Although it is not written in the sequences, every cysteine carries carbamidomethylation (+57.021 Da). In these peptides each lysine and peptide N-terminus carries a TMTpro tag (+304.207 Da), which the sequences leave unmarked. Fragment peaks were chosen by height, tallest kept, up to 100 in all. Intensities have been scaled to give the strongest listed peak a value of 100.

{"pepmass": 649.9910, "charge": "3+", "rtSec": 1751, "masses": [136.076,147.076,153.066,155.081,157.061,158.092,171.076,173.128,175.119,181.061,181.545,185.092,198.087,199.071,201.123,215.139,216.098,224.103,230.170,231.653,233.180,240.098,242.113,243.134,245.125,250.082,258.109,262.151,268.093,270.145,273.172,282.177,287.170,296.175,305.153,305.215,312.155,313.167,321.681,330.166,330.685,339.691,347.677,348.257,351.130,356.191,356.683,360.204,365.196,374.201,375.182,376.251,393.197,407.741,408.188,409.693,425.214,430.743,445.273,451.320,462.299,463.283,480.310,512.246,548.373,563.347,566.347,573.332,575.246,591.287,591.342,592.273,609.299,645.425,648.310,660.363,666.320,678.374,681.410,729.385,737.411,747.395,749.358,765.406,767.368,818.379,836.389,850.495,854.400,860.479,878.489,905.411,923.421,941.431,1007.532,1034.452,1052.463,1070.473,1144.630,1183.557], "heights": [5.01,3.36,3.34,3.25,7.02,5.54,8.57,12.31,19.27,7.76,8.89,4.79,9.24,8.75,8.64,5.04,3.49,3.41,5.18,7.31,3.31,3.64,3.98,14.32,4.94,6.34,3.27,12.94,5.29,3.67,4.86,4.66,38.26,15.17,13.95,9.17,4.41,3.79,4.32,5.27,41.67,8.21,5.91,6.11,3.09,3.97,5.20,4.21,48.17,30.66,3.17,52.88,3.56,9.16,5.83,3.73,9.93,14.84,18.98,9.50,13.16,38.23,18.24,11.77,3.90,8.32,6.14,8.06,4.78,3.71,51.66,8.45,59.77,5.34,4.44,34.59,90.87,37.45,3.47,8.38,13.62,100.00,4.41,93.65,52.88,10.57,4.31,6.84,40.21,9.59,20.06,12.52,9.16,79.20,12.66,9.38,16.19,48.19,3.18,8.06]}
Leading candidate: ASQSSLESSTGPSYSR (firm, 99%)
Calculated mass: 1946.9506 Da
Protein: Regulating synaptic membrane exocytosis protein 2 (Rims2, Q9EQZ7)
Position in protein: 1514-1529
Observed mass: 1946.951 Da
Order not fixed by the main ion series: none
Interpreted peaks:
- immonium Y, 136.076
- internal GP, 155.081
- y(1)-17, 158.092
- internal SL-28, 173.128
- y(1), 175.119
- internal PS, 185.092
- internal SQ-18, 198.087
- internal SL, 201.123
- internal LE-28, 215.139
- internal SQ, 216.098
- internal GPS-18, 224.103
- internal GPS, 242.113
- internal LE, 243.134
- y(2)-17, 245.125
- y(2), 262.151
- y(5)^2, 305.153
- whole tag, 305.215
- internal SLE-18, 312.155
- internal SLE, 330.166
- a(1), 348.257
- y(7)-18^2, 375.182
- b(1), 376.251
- y(3)-17, 408.188
- y(3), 425.214
- b(2)-18, 445.273
- b(2), 463.283
- y(4), 512.246
- a(3), 563.347
- b(3)-18, 573.332
- y(5)-18, 591.287
- b(3), 591.342
- y(5), 609.299
- y(6)-18, 648.310
- b(4)-18, 660.363
- y(6), 666.320
- b(4), 678.374
- a(5), 737.411
- b(5)-18, 747.395
- y(7)-18, 749.358
- b(5), 765.406
- y(7), 767.368
- y(8)-18, 836.389
- a(6), 850.495
- y(8), 854.400
- b(6)-18, 860.479
- b(6), 878.489
- y(9)-18, 923.421
- y(9), 941.431
- b(7), 1007.532
- y(10)-18, 1052.463
- y(10), 1070.473
- y(11), 1183.557

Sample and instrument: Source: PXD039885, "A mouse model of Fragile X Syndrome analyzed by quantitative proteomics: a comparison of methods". Sample: Mus musculus. Recorded for this sample: material: cerebellum; tmt mix: wild type and Fmr1 knockout. Digestion protease: trypsin. Instrument used: Orbitrap Eclipse. Fragmentation used: HCD.